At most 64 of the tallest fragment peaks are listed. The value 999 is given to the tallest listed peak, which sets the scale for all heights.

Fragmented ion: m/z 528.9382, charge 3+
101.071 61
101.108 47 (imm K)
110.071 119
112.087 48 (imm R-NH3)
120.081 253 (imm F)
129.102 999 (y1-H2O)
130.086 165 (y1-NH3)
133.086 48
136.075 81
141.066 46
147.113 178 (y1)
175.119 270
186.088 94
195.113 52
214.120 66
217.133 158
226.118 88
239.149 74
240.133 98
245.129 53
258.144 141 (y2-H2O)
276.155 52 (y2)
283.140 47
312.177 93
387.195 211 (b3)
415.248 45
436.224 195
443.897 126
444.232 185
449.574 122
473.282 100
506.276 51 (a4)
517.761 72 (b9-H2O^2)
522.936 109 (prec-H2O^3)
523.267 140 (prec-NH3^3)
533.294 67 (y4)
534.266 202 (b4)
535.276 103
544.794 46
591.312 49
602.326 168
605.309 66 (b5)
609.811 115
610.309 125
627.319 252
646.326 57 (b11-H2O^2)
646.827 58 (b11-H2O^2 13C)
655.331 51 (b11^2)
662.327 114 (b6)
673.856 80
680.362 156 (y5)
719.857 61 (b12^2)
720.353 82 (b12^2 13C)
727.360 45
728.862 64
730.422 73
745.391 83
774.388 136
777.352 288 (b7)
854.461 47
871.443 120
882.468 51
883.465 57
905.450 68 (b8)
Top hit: RTEFAGDKFKEEK
Chance of being right: 99%
Mods: none; Molecular formula: C70H109N19O23; Theoretical neutral mass: 1583.7944 Da; Error: -1.0 ppm; Matched intensity: 49%; Bond coverage: 9 of 12; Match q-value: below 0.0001; Protein: Mitochondrial import inner membrane translocase subunit TIM44 (TIMM44, O43615); Position in protein: 210-222; Species: Homo sapiens; Order not shown by the fragments: R1-E3, K10-E11

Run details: The analysed material came from Homo sapiens. Sample conditions: treatment: untreated. The digestion used trypsin. Peptides were fragmented with HCD and the spectra were recorded on Orbitrap Exploris 240.